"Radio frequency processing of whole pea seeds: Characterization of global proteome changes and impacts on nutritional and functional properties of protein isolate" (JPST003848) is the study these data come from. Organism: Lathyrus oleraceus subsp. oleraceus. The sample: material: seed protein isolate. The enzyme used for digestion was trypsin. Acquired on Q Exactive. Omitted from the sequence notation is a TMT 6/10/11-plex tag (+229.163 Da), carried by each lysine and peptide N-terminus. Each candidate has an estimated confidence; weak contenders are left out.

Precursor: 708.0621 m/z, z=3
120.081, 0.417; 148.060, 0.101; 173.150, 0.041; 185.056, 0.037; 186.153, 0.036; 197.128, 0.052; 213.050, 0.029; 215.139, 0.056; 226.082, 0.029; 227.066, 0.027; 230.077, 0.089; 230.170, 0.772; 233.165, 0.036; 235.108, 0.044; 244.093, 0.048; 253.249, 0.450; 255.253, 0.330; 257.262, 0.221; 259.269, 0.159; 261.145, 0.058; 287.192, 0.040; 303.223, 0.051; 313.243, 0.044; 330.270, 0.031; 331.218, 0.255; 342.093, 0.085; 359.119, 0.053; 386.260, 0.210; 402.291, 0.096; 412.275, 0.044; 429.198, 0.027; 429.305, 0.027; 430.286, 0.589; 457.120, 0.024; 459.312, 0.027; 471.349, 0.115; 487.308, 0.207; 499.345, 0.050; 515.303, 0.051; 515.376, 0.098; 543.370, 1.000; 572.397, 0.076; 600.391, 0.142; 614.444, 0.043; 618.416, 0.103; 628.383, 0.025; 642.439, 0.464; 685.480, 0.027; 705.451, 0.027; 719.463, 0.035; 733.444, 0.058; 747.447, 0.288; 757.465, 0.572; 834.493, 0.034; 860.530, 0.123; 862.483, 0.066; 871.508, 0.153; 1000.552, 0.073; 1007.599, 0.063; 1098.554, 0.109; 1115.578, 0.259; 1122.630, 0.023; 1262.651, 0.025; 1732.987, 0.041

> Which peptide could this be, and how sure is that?
TVLVDNEDFLKELE (prob. 99%)

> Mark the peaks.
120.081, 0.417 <Imm-F>; 148.060, 0.101 <y1>; 173.150, 0.041 <unassigned>; 185.056, 0.037 <unassigned>; 186.153, 0.036 <unassigned>; 197.128, 0.052 <unassigned>; 213.050, 0.029 <unassigned>; 215.139, 0.056 <unassigned>; 226.082, 0.029 <internal NE-18>; 227.066, 0.027 <unassigned>; 230.077, 0.089 <internal DN>; 230.170, 0.772 <tag ion>; 233.165, 0.036 <unassigned>; 235.108, 0.044 <unassigned>; 244.093, 0.048 <internal NE>; 253.249, 0.450 <unassigned>; 255.253, 0.330 <unassigned>; 257.262, 0.221 <unassigned>; 259.269, 0.159 <unassigned>; 261.145, 0.058 <y2>; 287.192, 0.040 <unassigned>; 303.223, 0.051 <a1>; 313.243, 0.044 <unassigned>; 330.270, 0.031 <unassigned>; 331.218, 0.255 <b1>; 342.093, 0.085 <unassigned>; 359.119, 0.053 <internal DNE>; 386.260, 0.210 <unassigned>; 402.291, 0.096 <a2>; 412.275, 0.044 <b2-18>; 429.198, 0.027 <unassigned>; 429.305, 0.027 <unassigned>; 430.286, 0.589 <b2>; 457.120, 0.024 <unassigned>; 459.312, 0.027 <internal KE-28>; 471.349, 0.115 <internal LK>; 487.308, 0.207 <internal KE>; 499.345, 0.050 <unassigned>; 515.303, 0.051 <unassigned>; 515.376, 0.098 <a3>; 543.370, 1.000 <b3>; 572.397, 0.076 <unassigned>; 600.391, 0.142 <internal LKE>; 614.444, 0.043 <a4>; 618.416, 0.103 <internal FLK>; 628.383, 0.025 <unassigned>; 642.439, 0.464 <b4>; 685.480, 0.027 <unassigned>; 705.451, 0.027 <unassigned>; 719.463, 0.035 <unassigned>; 733.444, 0.058 <internal DFLK>; 747.447, 0.288 <y4>; 757.465, 0.572 <b5>; 834.493, 0.034 <unassigned>; 860.530, 0.123 <y5>; 862.483, 0.066 <unassigned>; 871.508, 0.153 <b6>; 1000.552, 0.073 <b7>; 1007.599, 0.063 <y6>; 1098.554, 0.109 <b8-17>; 1115.578, 0.259 <b8>; 1122.630, 0.023 <y7>; 1262.651, 0.025 <b9>; 1732.987, 0.041 <b11>

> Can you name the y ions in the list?
y1, y2, y4, y5, y6 and y7.

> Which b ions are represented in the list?
b1, b2, b3, b4, b5, b6, b7, b8, b9 and b11.